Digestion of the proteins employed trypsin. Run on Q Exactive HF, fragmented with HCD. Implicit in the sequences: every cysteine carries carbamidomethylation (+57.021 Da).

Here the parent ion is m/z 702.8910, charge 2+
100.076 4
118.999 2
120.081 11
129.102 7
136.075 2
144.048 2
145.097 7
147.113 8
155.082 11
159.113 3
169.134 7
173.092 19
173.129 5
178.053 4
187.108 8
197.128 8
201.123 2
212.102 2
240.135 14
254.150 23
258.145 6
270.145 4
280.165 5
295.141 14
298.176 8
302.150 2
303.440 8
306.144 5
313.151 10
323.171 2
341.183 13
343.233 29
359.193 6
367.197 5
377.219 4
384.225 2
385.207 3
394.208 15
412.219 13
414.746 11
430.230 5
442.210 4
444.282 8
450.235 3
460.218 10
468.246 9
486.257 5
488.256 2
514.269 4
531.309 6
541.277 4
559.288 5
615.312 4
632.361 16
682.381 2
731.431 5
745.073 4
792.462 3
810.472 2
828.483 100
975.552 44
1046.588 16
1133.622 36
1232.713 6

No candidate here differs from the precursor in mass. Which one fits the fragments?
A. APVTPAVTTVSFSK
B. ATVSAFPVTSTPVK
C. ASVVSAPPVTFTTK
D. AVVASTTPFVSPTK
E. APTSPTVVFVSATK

B. Matched b and y ions: 3 for A, 14 for B, 2 for C, 2 for D and 2 for E.

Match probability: 0.99
Fragment matches: 120.081 [imm. F], 129.102 [y1-H2O], 145.097 [a2], 147.113 [y1], 155.082 [b2-H2O], 159.113 [internal VS-CO], 169.134 [internal PV-CO], 173.092 [b2], 173.129 [internal TV-CO], 187.108 [internal VS], 197.128 [internal PV], 201.123 [internal TV], 240.135 [internal VSA-H2O], 254.150 [b3-H2O], 258.145 [internal VSA], 280.165 [internal PVT-H2O], 298.176 [internal PVT], 306.144 [internal SAF], 341.183 [b4-H2O], 343.233 [y3], 359.193 [b4], 385.207 [internal PVTS], 412.219 [b5-H2O], 414.746 [y8²⁺], 430.230 [b5], 444.282 [y4], 486.257 [internal PVTST], 531.309 [y5], 559.288 [b6-H2O], 632.361 [y6], 731.431 [y7], 810.472 [y8-H2O], 828.483 [y8], 975.552 [y9], 1046.588 [y10], 1133.622 [y11]